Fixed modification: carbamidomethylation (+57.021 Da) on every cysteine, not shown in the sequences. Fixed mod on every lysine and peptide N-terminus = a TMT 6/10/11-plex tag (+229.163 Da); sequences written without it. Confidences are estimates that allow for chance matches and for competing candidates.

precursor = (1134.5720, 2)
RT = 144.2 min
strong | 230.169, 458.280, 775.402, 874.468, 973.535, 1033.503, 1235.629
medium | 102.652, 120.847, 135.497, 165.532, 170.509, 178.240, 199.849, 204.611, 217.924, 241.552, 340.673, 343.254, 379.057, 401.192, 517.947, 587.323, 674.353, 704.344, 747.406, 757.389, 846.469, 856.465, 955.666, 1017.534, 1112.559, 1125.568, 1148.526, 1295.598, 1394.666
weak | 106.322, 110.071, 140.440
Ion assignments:
- y6, 704.344
- y9, 1033.503
- y10, 1148.526
- y11, 1295.598
- y12, 1394.666
- b1, 343.254
- b2, 458.280
- b3, 587.323
- b4, 674.353
- b5, 775.402
- b6, 874.468
- b7, 973.535
- b9, 1235.629
- y3-NH3, 401.192
- b5-H2O, 757.389
- b6-H2O, 856.465
- a5, 747.406
- a6, 846.469
- precursor-H2O(2+), 1125.568
- cleaved tag, 230.169
Peptide: LDESTVVFN(+0.98)SLEQGTWGR (confident, 99%)
Modifications: deamidation on N9
Share of listed intensity explained: 77%
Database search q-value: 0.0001
Protein's organism: Felis catus
Stretches of unproven order: S10-E12, Q13-R18

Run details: organism=Felis catus. Sample conditions: material: kidney cortex. Proteolysis was carried out with trypsin. Instrument used: Orbitrap Fusion Lumos.